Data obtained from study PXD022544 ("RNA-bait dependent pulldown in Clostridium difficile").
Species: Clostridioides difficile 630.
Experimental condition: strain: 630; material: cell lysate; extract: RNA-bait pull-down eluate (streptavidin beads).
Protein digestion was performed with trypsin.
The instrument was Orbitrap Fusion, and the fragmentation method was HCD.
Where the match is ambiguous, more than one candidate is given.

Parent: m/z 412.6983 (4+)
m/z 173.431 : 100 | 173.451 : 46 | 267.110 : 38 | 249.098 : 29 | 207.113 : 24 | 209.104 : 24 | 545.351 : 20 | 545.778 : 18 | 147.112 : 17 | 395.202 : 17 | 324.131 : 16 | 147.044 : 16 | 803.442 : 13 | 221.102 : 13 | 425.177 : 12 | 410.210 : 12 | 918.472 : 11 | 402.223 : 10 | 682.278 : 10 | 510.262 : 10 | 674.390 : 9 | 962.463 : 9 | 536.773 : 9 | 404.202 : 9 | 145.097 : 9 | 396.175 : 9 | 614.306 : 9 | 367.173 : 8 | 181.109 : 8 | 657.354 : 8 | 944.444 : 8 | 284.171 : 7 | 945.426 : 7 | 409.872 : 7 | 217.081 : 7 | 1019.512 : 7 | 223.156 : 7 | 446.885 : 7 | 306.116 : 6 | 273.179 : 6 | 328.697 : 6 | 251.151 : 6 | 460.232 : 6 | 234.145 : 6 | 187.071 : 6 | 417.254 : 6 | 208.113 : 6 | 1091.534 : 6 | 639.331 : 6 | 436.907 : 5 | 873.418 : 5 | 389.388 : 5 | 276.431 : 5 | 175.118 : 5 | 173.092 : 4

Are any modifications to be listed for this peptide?
No modifications to list.

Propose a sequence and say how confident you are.
YAGEHATDEENRKK
Posterior probability: 99%

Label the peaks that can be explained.
147.112 → y1
207.113 → a2
208.113 → a2 M+1
273.179 → y4++
324.131 → internal GEH
328.697 → y5-H2O++
402.223 → y6++
409.872 → y10+++
425.177 → internal HATD
510.262 → y8++
536.773 → y9-H2O++
545.351 → y4
545.778 → y9++
614.306 → y10++
674.390 → y5
803.442 → y6
918.472 → y7
1019.512 → y8

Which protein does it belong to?
Multifunctional fusion protein (rph, Q180F2), residues 339 to 352.

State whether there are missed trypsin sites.
The chain stayed uncut after R12 and K13, which makes 2.